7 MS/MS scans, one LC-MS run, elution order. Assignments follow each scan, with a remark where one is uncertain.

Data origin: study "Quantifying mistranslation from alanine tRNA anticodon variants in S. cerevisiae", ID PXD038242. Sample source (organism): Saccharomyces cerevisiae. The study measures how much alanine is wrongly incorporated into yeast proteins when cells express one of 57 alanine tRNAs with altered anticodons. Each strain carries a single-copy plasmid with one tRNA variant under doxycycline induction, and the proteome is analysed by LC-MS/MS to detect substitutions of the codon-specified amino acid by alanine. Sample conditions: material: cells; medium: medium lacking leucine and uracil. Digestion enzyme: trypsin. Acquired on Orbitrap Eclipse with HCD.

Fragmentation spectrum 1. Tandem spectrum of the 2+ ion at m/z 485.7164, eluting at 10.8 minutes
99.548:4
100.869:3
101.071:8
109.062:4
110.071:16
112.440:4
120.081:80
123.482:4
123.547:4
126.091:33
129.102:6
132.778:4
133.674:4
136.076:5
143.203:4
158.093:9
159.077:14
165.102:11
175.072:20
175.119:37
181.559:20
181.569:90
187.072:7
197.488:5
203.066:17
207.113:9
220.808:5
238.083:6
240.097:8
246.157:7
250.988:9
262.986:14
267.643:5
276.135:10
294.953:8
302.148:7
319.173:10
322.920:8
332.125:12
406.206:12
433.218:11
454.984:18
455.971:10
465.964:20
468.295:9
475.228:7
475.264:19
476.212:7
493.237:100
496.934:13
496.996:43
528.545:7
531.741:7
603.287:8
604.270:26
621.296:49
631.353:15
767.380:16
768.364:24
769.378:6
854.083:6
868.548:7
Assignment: DSFQSSGSR
Conf.: 0.99
Theoretical neutral mass: 969.4152 Da
Peak annotations: 101.071 -> imm(Q), 120.081 -> imm(F), 158.093 -> y1-NH3, 175.072 -> a2, 175.119 -> y1, 203.066 -> b2, 276.135 -> int FQ, 302.148 -> y3-NH3, 319.173 -> y3, 332.125 -> b3-H2O, 406.206 -> y4, 475.228 -> y5-H2O, 476.212 -> y5-NH3, 493.237 -> y5, 603.287 -> y6-H2O, 604.270 -> y6-NH3, 621.296 -> y6, 768.364 -> y7

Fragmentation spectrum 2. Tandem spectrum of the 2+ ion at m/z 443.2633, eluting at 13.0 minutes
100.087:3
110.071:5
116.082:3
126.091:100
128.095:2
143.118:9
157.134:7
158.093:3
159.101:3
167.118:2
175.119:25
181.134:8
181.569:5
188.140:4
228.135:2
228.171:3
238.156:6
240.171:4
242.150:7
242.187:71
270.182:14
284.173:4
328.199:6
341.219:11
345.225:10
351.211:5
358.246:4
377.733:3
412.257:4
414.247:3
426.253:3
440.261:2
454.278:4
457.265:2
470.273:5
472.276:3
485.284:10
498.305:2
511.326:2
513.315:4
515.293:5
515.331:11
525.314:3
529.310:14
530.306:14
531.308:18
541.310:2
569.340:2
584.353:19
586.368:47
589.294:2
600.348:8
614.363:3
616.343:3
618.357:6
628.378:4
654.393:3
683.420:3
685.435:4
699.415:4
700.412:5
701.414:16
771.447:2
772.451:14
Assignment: K(+42.01)VTSGVPR
Conf.: 0.50
Close rivals: none of these 0.50
Peak annotations: 126.091 -> imm(K(ac)-NH3), 143.118 -> a1, 158.093 -> y1-NH3, 175.119 -> y1, 242.187 -> a2, 270.182 -> b2, 515.293 -> y5, 616.343 -> y6

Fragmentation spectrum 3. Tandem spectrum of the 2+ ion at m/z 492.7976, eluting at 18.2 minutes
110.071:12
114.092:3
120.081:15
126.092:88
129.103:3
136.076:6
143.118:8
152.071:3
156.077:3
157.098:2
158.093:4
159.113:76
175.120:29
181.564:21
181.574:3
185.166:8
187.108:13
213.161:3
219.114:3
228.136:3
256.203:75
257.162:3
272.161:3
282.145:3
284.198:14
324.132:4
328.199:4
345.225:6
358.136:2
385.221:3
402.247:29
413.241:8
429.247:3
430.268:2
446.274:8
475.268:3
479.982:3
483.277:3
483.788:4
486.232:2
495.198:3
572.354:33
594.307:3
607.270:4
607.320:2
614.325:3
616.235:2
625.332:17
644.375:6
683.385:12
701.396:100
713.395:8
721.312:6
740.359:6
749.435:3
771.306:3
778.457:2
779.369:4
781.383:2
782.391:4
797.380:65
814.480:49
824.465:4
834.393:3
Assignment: K(+42.01)LEINIGR
Conf.: 0.75
Close rivals: none of these 0.25
Peak annotations: 126.092 -> imm(K(ac)-NH3), 143.118 -> a1, 158.093 -> y1-NH3, 175.120 -> y1, 228.136 -> int IN, 256.203 -> a2, 284.198 -> b2, 328.199 -> y3-NH3, 345.225 -> y3, 413.241 -> b3, 483.788 -> precursor-H2O 2+, 572.354 -> y5, 683.385 -> y6-H2O, 701.396 -> y6, 814.480 -> y7

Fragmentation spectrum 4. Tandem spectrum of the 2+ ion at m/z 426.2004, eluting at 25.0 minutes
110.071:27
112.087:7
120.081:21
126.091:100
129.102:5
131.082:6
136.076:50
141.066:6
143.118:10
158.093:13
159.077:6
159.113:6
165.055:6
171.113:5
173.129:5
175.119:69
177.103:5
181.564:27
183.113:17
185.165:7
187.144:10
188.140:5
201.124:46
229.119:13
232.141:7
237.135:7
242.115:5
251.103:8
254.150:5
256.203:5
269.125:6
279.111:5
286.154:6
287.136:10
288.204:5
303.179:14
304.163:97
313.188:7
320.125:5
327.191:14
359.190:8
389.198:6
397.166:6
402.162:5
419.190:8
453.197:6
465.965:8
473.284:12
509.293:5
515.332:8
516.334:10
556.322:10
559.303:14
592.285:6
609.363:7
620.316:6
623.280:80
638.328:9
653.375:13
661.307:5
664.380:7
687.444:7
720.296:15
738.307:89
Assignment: IDGFDER
Conf.: 0.85
Close rivals: none of these 0.15
Theoretical neutral mass: 850.3821 Da
Peak annotations: 112.087 -> imm(R-NH3), 120.081 -> imm(F), 158.093 -> y1-NH3, 175.119 -> y1, 201.124 -> a2, 229.119 -> b2, 286.154 -> y2-H2O, 287.136 -> y2-NH3, 304.163 -> y2, 320.125 -> int DGF, 402.162 -> y3-NH3, 419.190 -> y3, 623.280 -> y5, 720.296 -> y6-H2O, 738.307 -> y6

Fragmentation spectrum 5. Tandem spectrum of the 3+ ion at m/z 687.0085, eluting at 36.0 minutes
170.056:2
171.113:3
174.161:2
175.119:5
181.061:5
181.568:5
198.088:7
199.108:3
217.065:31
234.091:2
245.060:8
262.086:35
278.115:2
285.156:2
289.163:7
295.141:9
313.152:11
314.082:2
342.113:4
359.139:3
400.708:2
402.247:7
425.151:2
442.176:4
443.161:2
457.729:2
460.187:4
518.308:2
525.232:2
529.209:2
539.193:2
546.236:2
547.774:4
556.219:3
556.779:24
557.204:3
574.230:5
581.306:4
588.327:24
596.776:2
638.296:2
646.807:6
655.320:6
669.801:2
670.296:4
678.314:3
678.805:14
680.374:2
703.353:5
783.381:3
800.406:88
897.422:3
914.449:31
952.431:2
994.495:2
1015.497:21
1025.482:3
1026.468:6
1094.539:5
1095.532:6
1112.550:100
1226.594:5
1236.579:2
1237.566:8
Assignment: VAQEHGC(+57.02)K(+42.01)LGEQVGYSVR
Conf.: 0.80
Close rivals: none of these 0.20
Peak annotations: 171.113 -> b2, 175.119 -> y1, 581.306 -> y5, 680.374 -> y6, 952.431 -> b8, 994.495 -> y9

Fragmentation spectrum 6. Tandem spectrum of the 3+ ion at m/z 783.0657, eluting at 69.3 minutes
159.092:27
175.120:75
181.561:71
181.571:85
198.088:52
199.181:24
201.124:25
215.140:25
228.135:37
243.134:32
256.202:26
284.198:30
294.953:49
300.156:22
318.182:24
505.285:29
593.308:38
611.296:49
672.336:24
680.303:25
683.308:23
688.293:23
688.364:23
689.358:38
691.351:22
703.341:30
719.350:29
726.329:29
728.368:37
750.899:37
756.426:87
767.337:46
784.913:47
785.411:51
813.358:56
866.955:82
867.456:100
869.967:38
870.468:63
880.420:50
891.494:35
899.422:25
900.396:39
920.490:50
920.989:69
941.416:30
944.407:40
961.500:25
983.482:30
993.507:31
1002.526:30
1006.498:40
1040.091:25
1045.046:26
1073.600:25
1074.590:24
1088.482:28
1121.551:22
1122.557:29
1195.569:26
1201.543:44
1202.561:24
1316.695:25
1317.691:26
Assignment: none found

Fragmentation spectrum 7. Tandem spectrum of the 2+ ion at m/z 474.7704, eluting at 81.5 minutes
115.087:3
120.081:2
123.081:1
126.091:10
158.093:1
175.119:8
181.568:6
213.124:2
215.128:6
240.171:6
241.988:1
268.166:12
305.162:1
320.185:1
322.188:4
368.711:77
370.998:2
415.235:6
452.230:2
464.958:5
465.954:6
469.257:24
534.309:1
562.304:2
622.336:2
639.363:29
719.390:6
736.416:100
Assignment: (+42.01)-GIPK(+42.01)FFR
Conf.: 0.98
Theoretical neutral mass: 947.5229 Da
Peak annotations: 120.081 -> imm(F), 126.091 -> imm(K(ac)-NH3), 158.093 -> y1-NH3, 175.119 -> y1, 213.124 -> b2, 240.171 -> int PK(+42.01)-CO, 268.166 -> int PK(+42.01), 305.162 -> y2-NH3, 320.185 -> y4 2+, 322.188 -> y2, 368.711 -> y5 2+, 415.235 -> int PK(+42.01)F, 452.230 -> y3-NH3, 469.257 -> y3, 562.304 -> int PK(+42.01)FF, 622.336 -> y4-NH3, 639.363 -> y4, 719.390 -> y5-NH3, 736.416 -> y5